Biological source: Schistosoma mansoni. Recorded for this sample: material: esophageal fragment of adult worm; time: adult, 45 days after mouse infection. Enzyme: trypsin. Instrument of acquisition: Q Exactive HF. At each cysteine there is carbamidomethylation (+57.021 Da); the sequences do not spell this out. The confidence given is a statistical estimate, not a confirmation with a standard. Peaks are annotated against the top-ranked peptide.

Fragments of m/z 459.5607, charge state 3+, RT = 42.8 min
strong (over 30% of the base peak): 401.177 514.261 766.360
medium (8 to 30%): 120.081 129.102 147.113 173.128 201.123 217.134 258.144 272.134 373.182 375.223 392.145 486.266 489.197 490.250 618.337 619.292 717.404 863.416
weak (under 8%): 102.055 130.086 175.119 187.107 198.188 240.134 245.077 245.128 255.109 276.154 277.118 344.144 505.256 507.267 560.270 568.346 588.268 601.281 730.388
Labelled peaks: {"y(1)+": 147.113, "y(2)+": 276.154, "y(3)+": 375.223, "y(4)+": 490.250, "y(5)+": 619.292, "y(6)+": 766.360, "y(7)+": 863.416, "b(2)+": 272.134, "b(3)+": 401.177, "b(4)+": 514.261, "y(1)-H2O+": 129.102, "y(1)-NH3+": 130.086, "y(2)-H2O+": 258.144, "y(5)-H2O+": 601.281, "b(2)-NH3+": 255.109, "a(3)+": 373.182, "a(4)+": 486.266, "int PF-CO": 217.134, "int DE": 245.077, "int PF": 245.128, "int FE": 277.118, "int EDV": 344.144, "int FED": 392.145, "int PFED": 489.197, "int PFEDV": 588.268, "immonium E": 102.055, "immonium F": 120.081}
Proposed sequence: RDEIPFEDVEK
Confidence: confident
Chemical formula: C60H93N15O22 | Monoisotopic mass: 1375.6620 Da | Precursor mass error: -1.2 ppm | Cleavages seen: 9 of 10 | Taxon: Schistosoma mansoni | Residues whose order the peaks leave open: R1-D2